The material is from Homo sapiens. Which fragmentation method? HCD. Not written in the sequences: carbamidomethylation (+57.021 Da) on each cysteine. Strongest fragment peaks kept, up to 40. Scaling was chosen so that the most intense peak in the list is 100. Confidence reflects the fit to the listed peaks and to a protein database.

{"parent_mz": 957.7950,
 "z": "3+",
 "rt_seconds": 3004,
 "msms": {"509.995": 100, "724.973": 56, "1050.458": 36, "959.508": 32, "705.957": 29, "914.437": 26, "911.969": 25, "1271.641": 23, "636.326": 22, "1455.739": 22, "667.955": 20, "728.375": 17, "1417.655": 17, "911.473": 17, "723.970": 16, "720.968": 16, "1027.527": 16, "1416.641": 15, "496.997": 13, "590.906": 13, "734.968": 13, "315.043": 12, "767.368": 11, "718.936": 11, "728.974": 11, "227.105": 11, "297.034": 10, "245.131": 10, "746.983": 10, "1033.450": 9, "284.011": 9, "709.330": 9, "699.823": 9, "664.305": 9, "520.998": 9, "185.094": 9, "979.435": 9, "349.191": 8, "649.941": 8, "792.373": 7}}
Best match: PEESTGGPHSAPPTAPSPFLFSETTAMK (90%)
Chemical formula: C127H191N31O43S
Precursor error: +6.9 ppm
Explained intensity: 40%
Bond coverage: 9 of 27
Organism: Homo sapiens
Measured neutral mass: 2870.363 Da
Order not fixed by the main ion series: P1-E2, E3-S10, P12-A15, P16-S17, P18-F19, S22-T25, A26-K28
Peaks accounted for: 227.105 b2 | 349.191 y3 | 636.326 y11^2 | 664.305 b14-18^2 | 699.823 b15-18^2 | 728.375 y13^2 | 767.368 y7 | 911.473 y17^2 | 911.969 y17^2 iso1 | 914.437 y8 | 979.435 b10 | 1027.527 y9 | 1050.458 b11 | 1271.641 y11 | 1416.641 b15 | 1417.655 b15 iso1 | 1455.739 y13